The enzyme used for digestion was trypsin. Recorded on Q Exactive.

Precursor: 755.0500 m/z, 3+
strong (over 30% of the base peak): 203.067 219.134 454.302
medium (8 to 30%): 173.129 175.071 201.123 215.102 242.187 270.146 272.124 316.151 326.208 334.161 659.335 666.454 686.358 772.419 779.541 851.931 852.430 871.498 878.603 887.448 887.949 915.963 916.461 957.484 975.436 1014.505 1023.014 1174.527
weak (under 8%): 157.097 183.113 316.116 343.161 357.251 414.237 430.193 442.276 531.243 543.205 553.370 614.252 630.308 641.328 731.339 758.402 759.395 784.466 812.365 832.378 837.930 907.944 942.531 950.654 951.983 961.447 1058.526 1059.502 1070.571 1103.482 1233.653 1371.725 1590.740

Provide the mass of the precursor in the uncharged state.
The m/z less the proton mass (1.00728), all multiplied by 3, is 2262.128 Da.

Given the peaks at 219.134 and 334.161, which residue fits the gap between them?
They sit 115.027 apart, and that matches aspartate (D) (residue mass 115.027).

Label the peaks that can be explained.
y(2)-H2O = 201.123, y(2) = 219.134, b(2) = 242.187, internal GVD = 272.124, y(3)-H2O = 316.151, y(3) = 334.161, internal AGVD = 343.161, b(4) = 414.237, b(7)-H2O = 641.328, b(7) = 659.335, b(14) 2+ = 759.395, b(8) = 772.419, b(16) 2+ = 851.931, b(16) 2+ isotope = 852.430, b(9) = 871.498, b(17) 2+ = 887.448, b(17) 2+ isotope = 887.949, b(18) 2+ = 915.963, y(18)-H2O 2+ = 916.461, b(10) = 942.531, b(20)-NH3 2+ = 1014.505, b(20) 2+ = 1023.014, b(11) = 1070.571, b(12) = 1233.653

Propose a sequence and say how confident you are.
* IKGDTGSLVAQYHFGQAGVDSL | 99%

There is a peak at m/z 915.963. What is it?
At m/z 915.963: b(18) 2+, corresponding to the first 18 residues (IKGDTGSLVAQYHFGQAG), charge 2+.

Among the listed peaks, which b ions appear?
b2, b4, b7, b8, b9, b10, b11, b12, b14, b16, b17, b18 and b20.

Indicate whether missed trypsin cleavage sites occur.
The sequence shows 1: after K2.